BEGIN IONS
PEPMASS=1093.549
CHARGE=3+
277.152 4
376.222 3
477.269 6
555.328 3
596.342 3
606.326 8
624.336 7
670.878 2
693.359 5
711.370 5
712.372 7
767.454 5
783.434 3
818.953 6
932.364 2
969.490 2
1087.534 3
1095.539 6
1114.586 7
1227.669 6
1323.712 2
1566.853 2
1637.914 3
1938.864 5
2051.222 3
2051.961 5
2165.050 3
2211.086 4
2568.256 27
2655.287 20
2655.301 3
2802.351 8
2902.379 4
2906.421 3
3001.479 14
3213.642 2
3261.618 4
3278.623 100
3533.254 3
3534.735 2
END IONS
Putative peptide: YLVTFSPLM(ox)DTQDDPQAIIIW(diox)DILTGHK [tentative]
Fragment assignments: 277.15 is b2, 376.22 is b3, 477.27 is b4, 555.33 is y5, 596.34 is a5, 606.33 is b5-H2O, 624.34 is b5, 670.88 is y11++, 693.36 is b6-H2O, 711.37 is b6, 783.43 is y7, 818.95 is y14++, 1087.53 is p-H2O+++, 1114.59 is y9, 1227.67 is y10, 1938.86 is b17, 2051.96 is b18, 2165.05 is b19, 2211.09 is y19, 2568.26 is y22, 2655.30 is y23, 2802.35 is y24, 3278.62 is p

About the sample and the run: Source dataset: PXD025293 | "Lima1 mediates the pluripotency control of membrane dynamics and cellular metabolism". The sample was prepared from Mus musculus. Recorded for this sample: treatment: proximity-dependent biotinylation of Lima1 interactors; extract: anti-biotin antibody enrichment of biotinylated peptides. The protease here was trypsin. The measurements were made on timsTOF Pro. The software merged each recognised isotope cluster into one peak at charge 1.